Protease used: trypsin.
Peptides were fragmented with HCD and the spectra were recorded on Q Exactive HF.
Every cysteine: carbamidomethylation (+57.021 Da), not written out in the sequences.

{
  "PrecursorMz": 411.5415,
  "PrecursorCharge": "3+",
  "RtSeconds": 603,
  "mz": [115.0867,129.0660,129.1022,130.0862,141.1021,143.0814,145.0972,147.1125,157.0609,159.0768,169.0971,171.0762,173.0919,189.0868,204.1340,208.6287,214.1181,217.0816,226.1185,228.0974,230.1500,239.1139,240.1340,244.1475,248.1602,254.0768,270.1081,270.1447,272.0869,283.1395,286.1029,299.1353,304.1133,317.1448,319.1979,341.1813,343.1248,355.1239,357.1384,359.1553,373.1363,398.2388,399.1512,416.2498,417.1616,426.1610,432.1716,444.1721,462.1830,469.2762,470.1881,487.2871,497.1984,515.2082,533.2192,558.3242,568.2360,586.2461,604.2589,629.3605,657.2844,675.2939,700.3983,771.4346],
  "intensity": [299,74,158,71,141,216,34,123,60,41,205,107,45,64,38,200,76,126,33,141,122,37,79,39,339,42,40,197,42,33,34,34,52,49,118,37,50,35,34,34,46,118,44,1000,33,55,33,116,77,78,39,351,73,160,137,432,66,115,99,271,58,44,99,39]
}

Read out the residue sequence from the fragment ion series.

At charge 3+, a precursor m/z of 411.5415 gives a neutral mass of 1231.603 Da.

Take water plus a proton (19.018) as the start and read the y series from the C-terminus:
y1 147.1125: +128.0947 = K
y2 248.1602: +101.0477 = T
y3 319.1979: +71.0377 = A
y4 416.2498: +97.0519 = P
y5 487.2871: +71.0373 = A
y6 558.3242: +71.0371 = A
y7 629.3605: +71.0363 = A
y8 700.3983: +71.0378 = A
y9 771.4346: +71.0363 = A
Taking the last y ion from MH+ leaves 461.18 = a gap, left open

b series | from N-terminus | start H+ (1.007):
b2 217.0816: +216.0743 = a gap, perhaps D + T, or E + S
b3 304.1133: +87.0317 = S
b5 462.1830: +158.0697 = a gap, perhaps A + S, or G + T
b6 533.2192: +71.0362 = A
b7 604.2589: +71.0397 = A
b8 675.2939: +71.0350 = A

Combined: [gap 216.0743]S[gap 158.0697]AAAAAPATK. These steps give only the mass of each gap.

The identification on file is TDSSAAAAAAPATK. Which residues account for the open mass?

TD weighs 216.075, for the gap of 216.0743.
SA weighs 158.069, for the gap of 158.0697.
The peptide's calculated mass is 1231.604 Da.

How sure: almost certain
Explained peaks: 115.0867 = int(AA-CO), 129.1022 = y1-H2O, 130.0862 = y1-NH3, 141.1021 = int(AP-CO), 143.0814 = int(AA), 145.0972 = int(AT-CO), 147.1125 = y1, 159.0768 = int(SA), 169.0971 = int(AP), 173.0919 = int(AT), 189.0868 = a2, 208.6287 = y4++, 214.1181 = int(AAA), 217.0816 = b2, 230.1500 = y2-H2O, 240.1340 = int(AAP), 244.1475 = y5++, 248.1602 = y2, 270.1447 = int(PAT), 286.1029 = b3-H2O, 304.1133 = b3, 317.1448 = int(SSAA), 319.1979 = y3, 341.1813 = int(APAT), 373.1363 = b4-H2O, 398.2388 = y4-H2O, 416.2498 = y4, 444.1721 = b5-H2O, 462.1830 = b5, 469.2762 = y5-H2O, 487.2871 = y5, 515.2082 = b6-H2O, 533.2192 = b6, 558.3242 = y6, 586.2461 = b7-H2O, 604.2589 = b7, 629.3605 = y7, 657.2844 = b8-H2O, 675.2939 = b8, 700.3983 = y8, 771.4346 = y9